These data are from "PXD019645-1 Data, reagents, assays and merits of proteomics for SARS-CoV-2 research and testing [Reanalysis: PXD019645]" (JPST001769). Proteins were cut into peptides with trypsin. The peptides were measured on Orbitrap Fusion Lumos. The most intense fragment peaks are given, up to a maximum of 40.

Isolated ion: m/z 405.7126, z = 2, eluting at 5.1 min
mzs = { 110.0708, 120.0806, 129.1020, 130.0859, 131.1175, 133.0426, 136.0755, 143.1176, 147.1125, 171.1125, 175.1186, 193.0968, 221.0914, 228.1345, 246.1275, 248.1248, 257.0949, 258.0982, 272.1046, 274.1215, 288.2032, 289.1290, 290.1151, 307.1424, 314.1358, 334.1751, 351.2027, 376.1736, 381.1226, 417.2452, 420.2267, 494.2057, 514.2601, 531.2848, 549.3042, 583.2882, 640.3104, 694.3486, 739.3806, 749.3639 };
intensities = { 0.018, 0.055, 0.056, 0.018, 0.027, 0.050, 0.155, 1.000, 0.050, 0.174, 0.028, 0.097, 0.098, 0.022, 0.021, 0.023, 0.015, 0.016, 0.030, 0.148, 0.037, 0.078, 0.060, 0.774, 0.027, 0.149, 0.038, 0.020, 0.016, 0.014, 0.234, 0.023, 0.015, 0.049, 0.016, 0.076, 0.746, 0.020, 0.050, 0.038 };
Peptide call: AVGYIC(cam)K
Match confidence: 99%
Mods: carbamidomethylation on C6; Formula: C36H59N9O10S; Theoretical neutral mass: 809.4106 Da; Precursor error: +0.1 ppm; Explained intensity: 87%; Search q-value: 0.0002; Neutral mass: 809.411 Da
Ion assignments:
147.1125 y1
307.1424 y2
420.2267 y3
583.2882 y4
640.3104 y5
739.3806 y6
171.1125 b2
228.1345 b3
129.1020 y1-H2O
130.0859 y1-NH3
290.1151 y2-NH3
143.1176 a2
193.0968 GY-CO internal
221.0914 GY internal
246.1275 IC(cam)-CO internal
274.1215 IC(cam) internal
334.1751 GYI internal
494.2057 GYIC(cam) internal
133.0426 imm(C(cam))
136.0755 imm(Y)